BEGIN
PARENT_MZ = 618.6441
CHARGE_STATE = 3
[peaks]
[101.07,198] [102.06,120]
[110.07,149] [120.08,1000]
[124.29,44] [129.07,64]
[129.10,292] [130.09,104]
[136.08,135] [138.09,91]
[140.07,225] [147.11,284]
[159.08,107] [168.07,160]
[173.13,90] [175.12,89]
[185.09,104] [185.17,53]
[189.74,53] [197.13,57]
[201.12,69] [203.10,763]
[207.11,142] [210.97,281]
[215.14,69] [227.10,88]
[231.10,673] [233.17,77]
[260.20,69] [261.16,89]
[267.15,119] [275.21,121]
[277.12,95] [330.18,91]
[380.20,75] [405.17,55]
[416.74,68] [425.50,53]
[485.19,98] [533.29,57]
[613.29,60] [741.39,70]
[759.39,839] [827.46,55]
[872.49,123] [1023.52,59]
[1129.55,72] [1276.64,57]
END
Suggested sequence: TELSFFEQLPEEEKK
Est. probability: 0.99
Mods: none | Elemental formula: C84H128N18O29 | Calculated mass: 1852.9095 Da | Source protein: HPr kinase/phosphorylase (hprK, O34483) | Location: 58-72 | Protein's organism: Bacillus subtilis | Neutral mass: 1852.910 Da | Stretches of unproven order: T1-E2, L3-F5, F6-Q8, P10-E11
Labelled peaks:
- 101.07: immonium Q
- 102.06: immonium E
- 120.08: immonium F
- 129.10: y1-H2O
- 130.09: y1-NH3
- 147.11: y1
- 173.13: internal-LS-CO
- 201.12: internal-LS
- 203.10: a2
- 227.10: internal-PE
- 231.10: b2
- 267.15: y4(2+)
- 275.21: y2
- 277.12: internal-FE
- 380.20: y6(2+)
- 405.17: internal-FEQ
- 485.19: internal-PEEE
- 533.29: y4
- 613.29: internal-PEEEK
- 741.39: y6-H2O
- 759.39: y6
- 872.49: y7
- 1276.64: y10

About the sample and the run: In terms of species, the sample is from Bacillus subtilis subsp. subtilis str. 168. Recorded for this sample: strain: 168. Digestion protease: trypsin. The instrument was Q Exactive.